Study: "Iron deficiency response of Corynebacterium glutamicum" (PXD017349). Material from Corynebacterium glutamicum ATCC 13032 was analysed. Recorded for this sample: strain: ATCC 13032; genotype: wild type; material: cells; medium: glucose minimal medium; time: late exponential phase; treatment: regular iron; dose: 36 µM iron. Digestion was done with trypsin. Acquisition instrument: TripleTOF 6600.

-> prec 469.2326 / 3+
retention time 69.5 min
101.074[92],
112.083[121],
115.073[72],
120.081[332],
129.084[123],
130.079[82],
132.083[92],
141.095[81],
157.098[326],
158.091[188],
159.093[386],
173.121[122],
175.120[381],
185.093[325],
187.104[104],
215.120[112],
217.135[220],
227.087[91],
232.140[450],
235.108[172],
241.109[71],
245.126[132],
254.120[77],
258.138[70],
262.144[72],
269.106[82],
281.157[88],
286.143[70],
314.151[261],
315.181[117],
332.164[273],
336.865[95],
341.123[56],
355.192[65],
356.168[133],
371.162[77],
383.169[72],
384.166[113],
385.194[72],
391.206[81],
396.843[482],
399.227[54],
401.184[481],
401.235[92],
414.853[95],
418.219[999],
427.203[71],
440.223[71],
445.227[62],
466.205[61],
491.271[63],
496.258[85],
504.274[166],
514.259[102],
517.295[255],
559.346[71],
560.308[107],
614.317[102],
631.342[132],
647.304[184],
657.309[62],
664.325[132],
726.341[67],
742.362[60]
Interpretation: SPFSIDQNVWGR (prob. 99%)
Monoisotopic mass: 1404.6786 Da | Precursor mass error: -1.9 ppm | Bond coverage: 9 of 11 | Source protein: Argininosuccinate synthase (argG, O85176) | Position in protein: 172-183 | Taxon: Corynebacterium glutamicum | Measured neutral mass: 1404.676 Da | Order not fixed by the main ion series: S4-D6
Ions assigned: 418.219: y3 | 401.184: b4-H2O | 232.140: y2 | 159.093: immonium W | 175.120: y1 | 120.081: immonium F | 157.098: a2 | 185.093: b2 | 332.164: b3 | 314.151: b3-H2O | 517.295: y4 | 158.091: y1-NH3 | 647.304: b6 | 235.108: int FS | 631.342: y5 | 514.259: b5-H2O | 440.223: y11(3+) | 742.362: y6-NH3